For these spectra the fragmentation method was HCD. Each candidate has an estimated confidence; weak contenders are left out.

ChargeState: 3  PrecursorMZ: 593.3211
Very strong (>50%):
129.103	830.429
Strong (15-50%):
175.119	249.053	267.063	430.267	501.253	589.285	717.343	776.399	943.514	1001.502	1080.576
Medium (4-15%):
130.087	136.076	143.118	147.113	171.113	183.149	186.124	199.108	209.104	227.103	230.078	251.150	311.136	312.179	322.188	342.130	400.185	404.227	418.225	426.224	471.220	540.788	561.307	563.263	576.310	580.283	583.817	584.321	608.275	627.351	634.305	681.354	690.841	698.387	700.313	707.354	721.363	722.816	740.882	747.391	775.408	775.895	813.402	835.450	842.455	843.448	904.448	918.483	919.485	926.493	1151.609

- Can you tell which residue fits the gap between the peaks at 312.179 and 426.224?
  Gap 114.045: asparagine (N), residue mass 114.043.

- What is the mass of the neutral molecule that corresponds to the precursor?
  Taking the proton mass 1.00728 off the m/z and then multiplying by 3 gives 1776.941 Da.

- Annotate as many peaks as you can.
  175.119 y1, 312.179 y2, 426.224 y3, 589.285 y4, 717.343 y5, 830.429 y6, 943.514 y7, 1080.576 y8, 540.788 y8^2+, 1151.609 y9, 576.310 y9^2+, 690.841 y11^2+, 775.895 y13^2+, 627.351 b6, 698.387 b7, 835.450 b8, 418.225 b8^2+, 700.313 y5-17, 813.402 y6-17, 926.493 y7-17, 681.354 b7-17, 322.188 internal AHL, 400.185 internal AVND, 136.076 Y immonium, 776.399 y13^2+ iso1

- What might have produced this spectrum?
  KVAVNDAHLLQYNHR
Confidence: 99%

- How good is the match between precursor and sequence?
  Theoretical m/z = 593.3201, thus error = +1.8 ppm.

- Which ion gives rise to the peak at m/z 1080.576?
  Peak at m/z 1080.576, assigned y8: the last 8 residues (HLLQYNHR), charge 1+.